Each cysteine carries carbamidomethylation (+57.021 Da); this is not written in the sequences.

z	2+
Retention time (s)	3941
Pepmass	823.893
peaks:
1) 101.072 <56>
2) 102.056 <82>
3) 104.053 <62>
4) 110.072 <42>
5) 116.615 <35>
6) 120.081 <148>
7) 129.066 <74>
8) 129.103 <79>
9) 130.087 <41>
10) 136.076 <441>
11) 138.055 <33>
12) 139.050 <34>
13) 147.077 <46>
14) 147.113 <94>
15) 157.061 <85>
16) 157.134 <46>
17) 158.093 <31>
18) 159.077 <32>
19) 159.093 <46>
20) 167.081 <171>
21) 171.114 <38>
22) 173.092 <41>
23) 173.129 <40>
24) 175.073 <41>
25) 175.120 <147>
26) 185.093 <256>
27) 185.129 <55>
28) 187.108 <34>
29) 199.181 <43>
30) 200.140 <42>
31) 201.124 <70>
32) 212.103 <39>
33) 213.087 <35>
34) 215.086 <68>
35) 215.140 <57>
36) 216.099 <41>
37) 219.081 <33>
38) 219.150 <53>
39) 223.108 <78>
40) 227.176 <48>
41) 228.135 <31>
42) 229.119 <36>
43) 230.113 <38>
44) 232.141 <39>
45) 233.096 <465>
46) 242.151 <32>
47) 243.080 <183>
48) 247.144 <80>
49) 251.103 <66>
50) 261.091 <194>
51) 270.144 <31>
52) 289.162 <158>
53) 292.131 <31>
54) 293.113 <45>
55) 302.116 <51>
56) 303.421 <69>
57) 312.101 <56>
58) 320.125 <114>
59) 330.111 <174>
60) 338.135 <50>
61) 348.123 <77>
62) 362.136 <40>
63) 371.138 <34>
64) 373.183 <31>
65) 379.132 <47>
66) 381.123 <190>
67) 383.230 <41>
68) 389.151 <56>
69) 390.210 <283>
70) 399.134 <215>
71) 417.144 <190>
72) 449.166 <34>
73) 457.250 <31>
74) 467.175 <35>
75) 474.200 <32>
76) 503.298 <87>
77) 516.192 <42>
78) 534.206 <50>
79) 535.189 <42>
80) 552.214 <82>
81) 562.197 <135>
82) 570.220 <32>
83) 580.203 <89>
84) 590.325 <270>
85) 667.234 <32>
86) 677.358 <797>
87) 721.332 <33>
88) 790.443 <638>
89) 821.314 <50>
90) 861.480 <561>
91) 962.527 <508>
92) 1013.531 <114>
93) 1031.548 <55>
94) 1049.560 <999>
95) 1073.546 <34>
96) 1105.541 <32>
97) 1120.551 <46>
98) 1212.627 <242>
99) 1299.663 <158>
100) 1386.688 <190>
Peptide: EMSSYSTALSSLTGGR
Assignment confidence: 99%
Runners-up: none found
Elemental formula: C67H111N19O27S
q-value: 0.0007
Neutral mass: 1645.771 Da
Annotated peaks: 175.120 [y1], 232.141 [y2], 289.162 [y3], 390.210 [y4], 503.298 [y5], 590.325 [y6], 677.358 [y7], 790.443 [y8], 861.480 [y9], 962.527 [y10], 1049.560 [y11], 1212.627 [y12], 1299.663 [y13], 1386.688 [y14], 261.091 [b2], 348.123 [b3], 158.093 [y1-NH3], 373.183 [y4-NH3], 1031.548 [y11-H2O], 243.080 [b2-H2O], 330.111 [b3-H2O], 417.144 [b4-H2O], 580.203 [b5-H2O], 667.234 [b6-H2O], 102.056 [a1], 233.096 [a2], 320.125 [a3], 147.077 [internal SS-CO], 157.061 [internal SS-H2O], 157.134 [internal AL-CO], 159.077 [internal TG], 173.092 [internal TA], 173.129 [internal LS-CO], 175.073 [internal SS], 185.129 [internal AL], 201.124 [internal LS], 215.140 [internal LT], 216.099 [internal TGG], 219.081 [internal MS], 223.108 [internal SY-CO], 251.103 [internal SY], 338.135 [internal SSY], 104.053 [immonium M], 136.076 [immonium Y]

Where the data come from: Peptides were generated by digestion with trypsin. Peptide fragmentation: HCD.